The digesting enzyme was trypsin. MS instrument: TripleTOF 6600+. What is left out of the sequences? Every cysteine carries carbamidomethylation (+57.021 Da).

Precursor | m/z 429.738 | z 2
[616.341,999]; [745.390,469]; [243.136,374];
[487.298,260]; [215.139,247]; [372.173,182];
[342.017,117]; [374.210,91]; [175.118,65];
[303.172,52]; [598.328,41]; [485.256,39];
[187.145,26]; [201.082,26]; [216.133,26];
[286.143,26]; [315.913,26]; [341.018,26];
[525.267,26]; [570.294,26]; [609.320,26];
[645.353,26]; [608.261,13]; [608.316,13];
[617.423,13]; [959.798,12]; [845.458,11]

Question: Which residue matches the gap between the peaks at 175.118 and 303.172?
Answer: Between the peaks lies a gap of 128.054, matching glutamine (Q), for which the residue mass is 128.059.

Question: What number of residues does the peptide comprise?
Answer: Residues: 7.

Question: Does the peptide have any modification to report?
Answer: No.

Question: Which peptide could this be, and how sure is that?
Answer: {"IEELAQR": "99%"}

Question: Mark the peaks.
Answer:
* 616.341 = y5
* 745.390 = y6
* 243.136 = b2
* 487.298 = y4
* 215.139 = a2
* 372.173 = b3
* 374.210 = y3
* 175.118 = y1
* 303.172 = y2
* 598.328 = y5-H2O
* 485.256 = b4

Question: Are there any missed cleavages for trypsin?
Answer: No missed cleavages.

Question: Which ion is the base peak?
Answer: That peak, m/z 616.341, is y5: the last 5 residues (ELAQR), charge 1+.

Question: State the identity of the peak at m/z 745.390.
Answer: Identity of m/z 745.390: y6 - the last 6 residues (EELAQR), charge 1+.